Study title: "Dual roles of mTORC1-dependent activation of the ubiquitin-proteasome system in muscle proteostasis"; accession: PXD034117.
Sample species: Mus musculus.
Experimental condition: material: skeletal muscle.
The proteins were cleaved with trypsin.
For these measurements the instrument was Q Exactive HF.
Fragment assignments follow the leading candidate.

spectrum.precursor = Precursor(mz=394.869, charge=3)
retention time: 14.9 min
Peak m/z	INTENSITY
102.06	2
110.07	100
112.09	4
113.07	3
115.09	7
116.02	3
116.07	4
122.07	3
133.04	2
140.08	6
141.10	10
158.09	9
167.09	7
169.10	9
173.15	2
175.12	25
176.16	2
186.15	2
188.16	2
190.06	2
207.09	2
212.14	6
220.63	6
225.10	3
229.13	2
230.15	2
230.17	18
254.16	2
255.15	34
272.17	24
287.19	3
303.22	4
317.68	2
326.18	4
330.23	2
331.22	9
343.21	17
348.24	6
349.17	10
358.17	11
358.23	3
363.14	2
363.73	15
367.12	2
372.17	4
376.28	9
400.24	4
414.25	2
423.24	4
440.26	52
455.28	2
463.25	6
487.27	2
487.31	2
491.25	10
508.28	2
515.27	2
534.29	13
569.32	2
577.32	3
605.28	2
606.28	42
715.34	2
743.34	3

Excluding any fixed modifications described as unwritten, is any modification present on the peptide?
Modified: yes (a TMT 6/10/11-plex tag on the N-terminus and carbamidomethylation on C2).

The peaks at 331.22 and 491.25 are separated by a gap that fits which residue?
The step is 160.03; cysteine (C) with carbamidomethylation has residue mass 160.03 and matches it.

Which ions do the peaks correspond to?
175.12 (y1), 272.17 (y2), 343.21 (y3), 440.26 (y4), 220.63 (y4^2+), 577.32 (y5), 331.22 (b1), 491.25 (b2), 606.28 (b3), 743.34 (b4), 372.17 (b4^2+), 158.09 (y1-17), 254.16 (y2-18), 255.15 (y2-17), 326.18 (y3-17), 423.24 (y4-17), 303.22 (a1), 463.25 (a2), 715.34 (a4), 141.10 (internal-PA-28), 169.10 (internal-PA), 110.07 (immonium H), 112.09 (immonium R-17), 133.04 (immonium C(cam)), 230.17 (tag ion)

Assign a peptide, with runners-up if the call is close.
(tmt)-TC(cam)DHPAPR
ID confidence: very high, 99%

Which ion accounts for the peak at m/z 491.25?
That peak, m/z 491.25, is b2: the first 2 residues (TC), charge 1+.

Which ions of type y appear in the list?
y1, y2, y3, y4 and y5.